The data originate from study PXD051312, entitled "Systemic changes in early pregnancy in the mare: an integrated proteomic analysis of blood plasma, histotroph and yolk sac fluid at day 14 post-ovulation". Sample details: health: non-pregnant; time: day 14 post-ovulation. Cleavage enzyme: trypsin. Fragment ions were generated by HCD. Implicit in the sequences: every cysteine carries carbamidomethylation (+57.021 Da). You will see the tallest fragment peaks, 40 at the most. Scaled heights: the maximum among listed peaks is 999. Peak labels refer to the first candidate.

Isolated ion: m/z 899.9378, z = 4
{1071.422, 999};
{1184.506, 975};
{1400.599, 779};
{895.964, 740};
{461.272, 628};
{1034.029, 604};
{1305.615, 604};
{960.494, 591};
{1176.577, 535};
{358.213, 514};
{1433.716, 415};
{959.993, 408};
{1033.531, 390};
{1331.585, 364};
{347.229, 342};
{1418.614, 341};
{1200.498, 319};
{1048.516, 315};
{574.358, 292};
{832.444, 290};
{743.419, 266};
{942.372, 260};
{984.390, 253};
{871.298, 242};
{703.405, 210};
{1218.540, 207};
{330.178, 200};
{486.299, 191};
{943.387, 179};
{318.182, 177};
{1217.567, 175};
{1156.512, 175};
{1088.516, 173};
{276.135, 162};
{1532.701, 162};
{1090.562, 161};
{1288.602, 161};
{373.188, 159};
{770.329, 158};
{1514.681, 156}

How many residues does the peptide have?
32 residues long.

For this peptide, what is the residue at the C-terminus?
Lysine, written K.

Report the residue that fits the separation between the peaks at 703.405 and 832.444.
The match is glutamate (E): gap 129.039, residue mass 129.043.

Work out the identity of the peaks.
y3 = 347.23, y4 = 461.27, y5 = 574.36, y6 = 703.41, y7 = 832.44, y9 = 1048.52, y11 = 1176.58, y12 = 1305.62, y13 = 1433.72, y16++ = 895.96, y18++ = 959.99, y19++ = 1033.53, b6 = 770.33, b8 = 942.37, b9 = 1071.42, b10 = 1184.51, b11 = 1331.59, b12 = 1418.61, y12-NH3 = 1288.60, b12-H2O = 1400.60, a10 = 1156.51, FGA internal = 276.14, LFG internal = 318.18, PFL internal = 358.21, FGAP internal = 373.19, y18++ iso1 = 960.49, y19++ iso1 = 1034.03

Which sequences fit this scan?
{"TVMWDHGDELFSLFGAPFLKEGASEEEINLSK": "almost certain"}